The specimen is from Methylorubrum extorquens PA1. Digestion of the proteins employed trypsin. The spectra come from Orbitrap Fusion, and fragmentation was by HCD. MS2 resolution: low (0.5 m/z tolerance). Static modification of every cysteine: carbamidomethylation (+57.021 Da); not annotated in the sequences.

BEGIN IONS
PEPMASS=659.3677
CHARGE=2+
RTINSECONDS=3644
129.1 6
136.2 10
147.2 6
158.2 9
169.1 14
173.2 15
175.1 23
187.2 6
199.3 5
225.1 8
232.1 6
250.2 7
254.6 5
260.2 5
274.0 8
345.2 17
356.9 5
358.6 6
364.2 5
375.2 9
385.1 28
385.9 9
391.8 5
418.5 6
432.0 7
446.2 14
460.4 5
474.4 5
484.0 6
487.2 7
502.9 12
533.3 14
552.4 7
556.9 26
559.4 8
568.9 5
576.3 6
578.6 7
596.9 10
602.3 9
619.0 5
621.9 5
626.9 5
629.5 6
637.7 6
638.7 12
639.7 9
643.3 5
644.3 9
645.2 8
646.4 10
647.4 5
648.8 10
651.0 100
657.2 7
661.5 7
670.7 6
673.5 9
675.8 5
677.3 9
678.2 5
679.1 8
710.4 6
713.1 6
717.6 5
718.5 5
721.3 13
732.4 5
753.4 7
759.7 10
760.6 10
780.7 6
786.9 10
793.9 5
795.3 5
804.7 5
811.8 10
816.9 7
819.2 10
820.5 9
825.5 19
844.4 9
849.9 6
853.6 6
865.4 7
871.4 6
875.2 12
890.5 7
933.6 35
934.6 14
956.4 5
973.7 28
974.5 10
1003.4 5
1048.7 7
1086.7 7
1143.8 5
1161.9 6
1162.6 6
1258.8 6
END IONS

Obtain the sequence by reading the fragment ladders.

The 2+ precursor at m/z 659.3677 corresponds to a neutral mass of 1316.721 Da.

y series, read from the C-terminus, starting from water plus a proton (19.018):
y1 175.1: +156.1 = R
y2 232.1: +57.0 = G
y3 345.2: +113.1 = L/I
y4 474.4: +129.2 = E
y5 602.3: +127.9 = K/Q
y6 673.5: +71.2 = A
y8 933.6: +260.1 = a gap that fits E + M, or F + L/I, or L/I + M(+15.99), or P + Y (order open)
y9 1048.7: +115.1 = D
Taking the last y ion from MH+ leaves 269.0 = a gap that fits L/I + R (order open)

b series read N-terminus first; origin at a proton (1.007):
b? 385.1: +384.1 = residues not identified by this step
b? 844.4: +459.3 = residues not identified by this step
b? 973.7: +129.3 = E
b? 1086.7: +113.0 = L/I
Step from the last b ion to MH+ less water: 213.0 = a gap that fits G + R, or N + V (order open)

Partial sequence: [269.0 Da]D[260.1 Da]A(K/Q)ELGR. I and L are not distinguished.

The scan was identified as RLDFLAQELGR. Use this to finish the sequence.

- RL: calculated 269.185, observed 269.0
- FL: calculated 260.152, observed 260.1
Calculated mass 1316.720 Da; observed 1316.721 Da.

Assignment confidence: almost certain
Peak labels: [(175.1, "y1"), (232.1, "y2"), (345.2, "y3"), (474.4, "y4"), (602.3, "y5"), (673.5, "y6"), (933.6, "y8"), (1048.7, "y9"), (385.1, "b3"), (844.4, "b7"), (973.7, "b8"), (1086.7, "b9"), (158.2, "y1-NH3"), (129.1, "a1"), (934.6, "y8 13C"), (974.5, "b8 13C")]